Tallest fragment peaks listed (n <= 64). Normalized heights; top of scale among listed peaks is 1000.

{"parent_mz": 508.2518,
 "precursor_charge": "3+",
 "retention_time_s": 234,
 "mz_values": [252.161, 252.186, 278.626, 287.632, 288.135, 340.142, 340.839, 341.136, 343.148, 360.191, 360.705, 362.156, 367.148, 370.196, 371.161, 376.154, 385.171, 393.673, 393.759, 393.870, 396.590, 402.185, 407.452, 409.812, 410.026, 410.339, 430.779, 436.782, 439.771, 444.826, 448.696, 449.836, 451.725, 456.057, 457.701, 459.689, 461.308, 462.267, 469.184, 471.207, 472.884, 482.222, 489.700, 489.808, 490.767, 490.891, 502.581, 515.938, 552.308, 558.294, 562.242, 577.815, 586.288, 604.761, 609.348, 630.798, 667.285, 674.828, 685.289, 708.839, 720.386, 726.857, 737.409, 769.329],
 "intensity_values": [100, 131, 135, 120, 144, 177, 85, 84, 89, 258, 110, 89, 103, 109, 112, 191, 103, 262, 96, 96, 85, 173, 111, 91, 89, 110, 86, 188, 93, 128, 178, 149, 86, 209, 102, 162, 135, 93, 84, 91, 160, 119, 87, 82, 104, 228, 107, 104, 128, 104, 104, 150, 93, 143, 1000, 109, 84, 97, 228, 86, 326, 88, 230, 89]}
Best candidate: ASSHSSQTQGGGSVTK(+4)
Posterior probability: 0.60
Next best: something else (0.40)
Assigned peaks: y(2) (252.19), y(7) (609.35), y(8) (737.41), b(7) (685.29), b(7) 2+ (343.15), b(8) 2+ (393.67), b(9) 2+ (457.70), y(8)-NH3 (720.39), b(7)-H2O (667.29), b(9)-H2O 2+ (448.70)

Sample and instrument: This sample is of Homo sapiens origin. Experimental condition: treatment: vehicle (DMSO). Proteolytic enzyme: trypsin. Data were collected with HCD fragmentation on Orbitrap Fusion Lumos.